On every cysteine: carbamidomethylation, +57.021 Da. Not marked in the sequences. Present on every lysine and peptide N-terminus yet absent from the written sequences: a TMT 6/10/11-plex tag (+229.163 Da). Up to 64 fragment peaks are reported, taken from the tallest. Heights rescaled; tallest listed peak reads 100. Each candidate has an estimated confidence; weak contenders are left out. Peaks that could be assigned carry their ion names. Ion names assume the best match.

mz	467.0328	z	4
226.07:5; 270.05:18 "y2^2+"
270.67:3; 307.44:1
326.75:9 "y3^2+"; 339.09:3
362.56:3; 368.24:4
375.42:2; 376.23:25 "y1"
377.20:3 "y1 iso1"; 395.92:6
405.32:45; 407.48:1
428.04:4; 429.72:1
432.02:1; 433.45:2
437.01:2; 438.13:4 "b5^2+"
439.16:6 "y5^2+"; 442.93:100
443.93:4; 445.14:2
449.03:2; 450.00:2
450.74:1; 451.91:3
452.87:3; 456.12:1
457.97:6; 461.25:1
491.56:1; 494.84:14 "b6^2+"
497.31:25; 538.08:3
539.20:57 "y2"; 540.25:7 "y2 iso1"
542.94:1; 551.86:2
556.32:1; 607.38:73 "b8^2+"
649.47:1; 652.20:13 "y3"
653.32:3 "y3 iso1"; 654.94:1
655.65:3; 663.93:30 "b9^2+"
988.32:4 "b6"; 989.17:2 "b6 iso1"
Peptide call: HFYVVIPQIYK
Confidence: firm, 99%
PTMs: only the fixed ones
Elemental formula: C87[13C]8H143N17[15N]2O19
Calculated mass: 1864.1017 Da
Mass error: +0.2 ppm
Protein match: Formin-binding protein 1-like (Fnbp1l, Q8K012)
Observed mass: 1864.102 Da
Residues the ladder does not order: H1-V5, P7-Q8

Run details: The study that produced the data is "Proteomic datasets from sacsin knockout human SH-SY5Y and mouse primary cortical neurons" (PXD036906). The sample under study is from Mus musculus. Proteolysis: trypsin. Fragmented by CID. MS2 resolution: low (0.5 m/z tolerance).